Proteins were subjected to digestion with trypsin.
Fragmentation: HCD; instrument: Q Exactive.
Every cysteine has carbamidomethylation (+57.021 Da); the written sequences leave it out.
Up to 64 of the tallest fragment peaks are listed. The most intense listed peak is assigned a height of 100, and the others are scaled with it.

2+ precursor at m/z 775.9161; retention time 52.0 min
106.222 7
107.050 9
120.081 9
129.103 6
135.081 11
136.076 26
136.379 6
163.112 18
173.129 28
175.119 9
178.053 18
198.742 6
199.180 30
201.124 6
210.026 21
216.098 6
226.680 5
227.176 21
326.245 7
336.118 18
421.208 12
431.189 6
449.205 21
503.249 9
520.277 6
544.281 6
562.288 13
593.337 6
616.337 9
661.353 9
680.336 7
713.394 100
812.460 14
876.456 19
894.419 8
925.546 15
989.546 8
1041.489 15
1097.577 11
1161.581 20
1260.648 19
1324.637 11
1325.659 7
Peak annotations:
713.394 y7-CH4SO
199.180 a2
136.076 immonium Y
449.205 internal LYGD
227.176 b2
1161.581 y11
1260.648 y12-CH4SO
876.456 y8
336.118 internal YGD
925.546 y9-CH4SO
812.460 y8-CH4SO
562.288 b5
1324.637 y12
175.119 y1
616.337 y6-CH4SO
989.546 y9
680.336 y6
544.281 b5-H2O
Best match: LLYGDLVPSTGM[+15.9949]IR [0.90]
Calculated mass: 1549.8174 Da | Matched intensity: 59% | Bond coverage: 6 of 13 | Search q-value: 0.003 | Precursor neutral mass: 1549.818 Da